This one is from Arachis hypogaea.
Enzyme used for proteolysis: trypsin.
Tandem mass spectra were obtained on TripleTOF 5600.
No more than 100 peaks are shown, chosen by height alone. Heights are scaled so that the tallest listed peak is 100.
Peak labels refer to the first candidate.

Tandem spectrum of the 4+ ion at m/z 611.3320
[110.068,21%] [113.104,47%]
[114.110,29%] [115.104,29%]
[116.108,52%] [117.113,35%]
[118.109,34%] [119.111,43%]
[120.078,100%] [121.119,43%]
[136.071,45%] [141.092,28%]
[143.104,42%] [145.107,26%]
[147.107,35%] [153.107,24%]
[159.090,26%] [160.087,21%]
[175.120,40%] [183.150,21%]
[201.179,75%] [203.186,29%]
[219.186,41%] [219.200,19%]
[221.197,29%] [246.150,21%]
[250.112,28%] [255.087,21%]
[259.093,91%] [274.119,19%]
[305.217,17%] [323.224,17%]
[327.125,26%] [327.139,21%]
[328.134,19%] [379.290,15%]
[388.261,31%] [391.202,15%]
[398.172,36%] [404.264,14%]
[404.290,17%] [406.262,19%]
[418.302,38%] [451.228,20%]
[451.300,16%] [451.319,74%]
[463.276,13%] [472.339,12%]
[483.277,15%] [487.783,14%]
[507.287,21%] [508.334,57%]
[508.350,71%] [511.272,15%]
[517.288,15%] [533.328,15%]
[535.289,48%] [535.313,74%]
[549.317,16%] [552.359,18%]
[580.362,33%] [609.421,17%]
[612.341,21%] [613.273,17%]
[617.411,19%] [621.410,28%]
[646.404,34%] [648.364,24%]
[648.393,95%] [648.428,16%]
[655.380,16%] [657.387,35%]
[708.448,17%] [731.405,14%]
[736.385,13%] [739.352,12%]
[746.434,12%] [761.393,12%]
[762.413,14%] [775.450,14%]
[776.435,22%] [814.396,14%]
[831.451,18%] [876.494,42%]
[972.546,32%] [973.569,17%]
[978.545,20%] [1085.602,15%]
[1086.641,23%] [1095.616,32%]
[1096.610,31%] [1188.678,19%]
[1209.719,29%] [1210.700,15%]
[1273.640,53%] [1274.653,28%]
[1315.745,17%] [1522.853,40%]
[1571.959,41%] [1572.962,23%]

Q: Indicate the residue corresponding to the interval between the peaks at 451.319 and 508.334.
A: The gap is 57.015, which matches glycine (G), residue mass 57.021.

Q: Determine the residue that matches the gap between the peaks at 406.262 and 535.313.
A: The separation is 129.051, consistent with glutamate (E) at residue mass 129.043.

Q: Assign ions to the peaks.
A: 451.32 y1 +K(itraq8); 508.33 y2 +G; 406.26 b1 +(itraq8)-T; 535.31 b2 +E; 648.39 b3 +L; 876.49 b5 +PM; 1273.64 b9; 517.29 b2-H2O; 113.10 reporter ion; 114.11 reporter ion; 115.10 reporter ion; 116.11 reporter ion; 117.11 reporter ion; 118.11 reporter ion; 119.11 reporter ion; 121.12 reporter ion; 1274.65 b9 M+1

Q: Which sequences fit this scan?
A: (itraq8)-TELPMPDNALFC(cam)GALGK(itraq8) (99%)

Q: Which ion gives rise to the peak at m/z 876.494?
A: The ion observed at m/z 876.494 is b5. It represents the first 5 residues (TELPM), charge 1+.